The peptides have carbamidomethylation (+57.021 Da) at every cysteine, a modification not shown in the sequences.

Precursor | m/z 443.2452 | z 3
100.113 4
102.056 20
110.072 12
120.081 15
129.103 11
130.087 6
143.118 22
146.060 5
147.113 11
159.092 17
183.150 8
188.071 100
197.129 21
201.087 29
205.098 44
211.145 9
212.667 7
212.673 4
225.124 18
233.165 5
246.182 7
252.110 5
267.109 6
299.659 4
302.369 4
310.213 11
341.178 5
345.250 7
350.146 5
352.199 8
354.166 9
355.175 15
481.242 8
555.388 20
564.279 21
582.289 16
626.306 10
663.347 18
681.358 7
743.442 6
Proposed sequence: GINHGFM[+15.9949]PIVVK
Certainty: 85%
Mods: oxidation on M7 | Bond coverage: 5 of 11 | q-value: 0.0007 | Precursor neutral mass: 1326.714 Da
Peak assignments:
100.113 4 unassigned
102.056 20 unassigned
110.072 12 imm(H)
120.081 15 imm(F)
129.103 11 y1-H2O
130.087 6 y1-NH3
143.118 22 a2
146.060 5 unassigned
147.113 11 y1
159.092 17 unassigned
183.150 8 unassigned
188.071 100 unassigned
197.129 21 unassigned
201.087 29 unassigned
205.098 44 unassigned
211.145 9 unassigned
212.667 7 unassigned
212.673 4 unassigned
225.124 18 unassigned
233.165 5 unassigned
246.182 7 y2
252.110 5 unassigned
267.109 6 unassigned
299.659 4 unassigned
302.369 4 unassigned
310.213 11 unassigned
341.178 5 unassigned
345.250 7 y3
350.146 5 unassigned
352.199 8 unassigned
354.166 9 unassigned
355.175 15 unassigned
481.242 8 unassigned
555.388 20 y5
564.279 21 unassigned
582.289 16 unassigned
626.306 10 b6
663.347 18 unassigned
681.358 7 unassigned
743.442 6 unassigned

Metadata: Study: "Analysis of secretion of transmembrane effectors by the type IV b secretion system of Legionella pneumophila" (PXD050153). The origin of the sample is Legionella pneumophila. Enzyme: trypsin. Setup: Q Exactive, HCD.